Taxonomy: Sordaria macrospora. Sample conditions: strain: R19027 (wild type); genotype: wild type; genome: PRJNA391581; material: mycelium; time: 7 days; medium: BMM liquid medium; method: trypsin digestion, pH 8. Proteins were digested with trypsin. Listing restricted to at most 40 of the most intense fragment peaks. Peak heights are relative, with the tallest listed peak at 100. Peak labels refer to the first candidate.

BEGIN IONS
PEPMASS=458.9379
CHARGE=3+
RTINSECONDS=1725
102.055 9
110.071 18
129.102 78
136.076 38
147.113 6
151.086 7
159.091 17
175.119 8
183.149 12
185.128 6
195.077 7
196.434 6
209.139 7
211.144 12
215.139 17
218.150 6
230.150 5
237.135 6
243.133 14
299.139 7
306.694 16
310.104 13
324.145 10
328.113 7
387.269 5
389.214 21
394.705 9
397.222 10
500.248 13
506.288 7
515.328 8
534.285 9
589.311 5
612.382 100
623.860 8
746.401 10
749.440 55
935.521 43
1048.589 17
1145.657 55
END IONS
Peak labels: 175.119 = y1 +R | 387.269 = y3 +VL | 515.328 = y4 +Q | 612.382 = y5 +P | 306.694 = y5 2+ | 749.440 = y6 +H | 935.521 = y7 +W | 1145.657 = y9 +PL | 623.860 = y10 2+ +T | 230.150 = b2 +KT | 746.401 = b6-NH3 | 183.149 = int. PL-CO | 211.144 = int. PL | 324.145 = int. WH | 397.222 = int. PLW | 534.285 = int. PLWH | 110.071 = imm(H) | 159.091 = imm(W)
Potential peptides:
* KTPLWHPQVLR [99%]
Mods: none | Chemical formula: C65H103N19O14 | Cleavages seen: 8 of 10 | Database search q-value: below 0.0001 | Precursor neutral mass: 1373.792 Da | Stretches of unproven order: P3-L4, V9-L10